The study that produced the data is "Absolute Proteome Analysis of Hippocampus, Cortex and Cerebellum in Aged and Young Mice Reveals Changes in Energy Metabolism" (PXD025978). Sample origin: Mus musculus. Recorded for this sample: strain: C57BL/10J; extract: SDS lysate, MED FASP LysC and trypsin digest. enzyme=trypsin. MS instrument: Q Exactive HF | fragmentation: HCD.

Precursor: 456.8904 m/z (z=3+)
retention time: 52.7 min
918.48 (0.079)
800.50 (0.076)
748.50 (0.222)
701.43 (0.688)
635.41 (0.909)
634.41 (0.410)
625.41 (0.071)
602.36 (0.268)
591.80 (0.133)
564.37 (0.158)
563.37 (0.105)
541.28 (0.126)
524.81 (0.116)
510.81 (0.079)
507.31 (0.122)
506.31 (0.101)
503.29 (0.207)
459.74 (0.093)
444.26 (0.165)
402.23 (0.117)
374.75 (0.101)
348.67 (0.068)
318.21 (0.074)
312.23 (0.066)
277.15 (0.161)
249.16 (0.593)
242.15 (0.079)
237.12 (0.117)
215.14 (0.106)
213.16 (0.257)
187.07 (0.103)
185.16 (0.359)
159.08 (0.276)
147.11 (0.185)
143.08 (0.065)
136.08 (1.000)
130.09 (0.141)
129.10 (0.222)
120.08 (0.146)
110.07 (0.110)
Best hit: DATYDGRWLSGK [90%]
Chemical formula: C60H89N17O20
Monoisotopic mass: 1367.6470 Da
Error: +1.7 ppm
Explained intensity: 29%
Backbone bonds with an ion: 5 of 11
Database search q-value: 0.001
Protein: Alsin (Als2, Q920R0)
Position in protein: 1040-1051
Protein's organism: Mus musculus
Observed mass: 1367.649 Da
Fragment assignments: y1-H2O (129.10), y1-NH3 (130.09), imm(Y) (136.08), y1 (147.11), a2 (159.08), b2 (187.07), y7^2 (402.23), y8^2 (459.74), y9^2 (541.28), y10^2 (591.80), y8 (918.48)